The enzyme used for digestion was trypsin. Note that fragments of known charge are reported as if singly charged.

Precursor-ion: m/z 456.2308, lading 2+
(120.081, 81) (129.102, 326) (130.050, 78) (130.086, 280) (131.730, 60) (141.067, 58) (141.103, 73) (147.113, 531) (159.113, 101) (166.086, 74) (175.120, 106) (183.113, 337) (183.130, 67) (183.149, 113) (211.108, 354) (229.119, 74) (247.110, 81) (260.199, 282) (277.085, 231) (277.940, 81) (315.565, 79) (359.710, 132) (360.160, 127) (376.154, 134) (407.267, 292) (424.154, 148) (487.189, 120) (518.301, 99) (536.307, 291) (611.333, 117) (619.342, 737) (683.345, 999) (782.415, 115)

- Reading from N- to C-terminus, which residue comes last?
  Lysine [K].

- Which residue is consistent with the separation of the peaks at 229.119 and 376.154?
  The match is methionine (M) with oxidation: gap 147.035, residue mass 147.035.

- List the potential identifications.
  - [+42.0106]-SVM[+15.9949]EFLK | near certain, 99%

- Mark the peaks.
  683.345 [y5]; 619.342 [y5-CH4SO]; 147.113 [y1]; 211.108 [b2-H2O]; 129.102 [y1-H2O]; 407.267 [y3]; 536.307 [y4]; 260.199 [y2]; 130.086 [y1-NH3]; 277.085 [int M[+15.9949]E]; 424.154 [int M[+15.9949]EF]; 376.154 [b3]; 487.189 [b4-H2O]; 782.415 [y6]; 518.301 [y4-H2O]; 247.110 [int VM[+15.9949]]; 120.081 [immonium F]; 130.050 [b1]; 229.119 [b2]

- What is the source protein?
  DET1- and DDB1-associated protein 1 (LOC118266430, A0A2H1UZR6, Spodoptera frugiperda), residues 2 to 8 (shared; other genes: 1).

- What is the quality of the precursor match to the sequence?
  Expected m/z 456.2308; deviation 0.0 ppm.

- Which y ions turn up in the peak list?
  y1, y2, y3, y4, y5 and y6.

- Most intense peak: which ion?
  The annotation at m/z 683.345 is y5, which stands for the last 5 residues (MEFLK), charge 1+.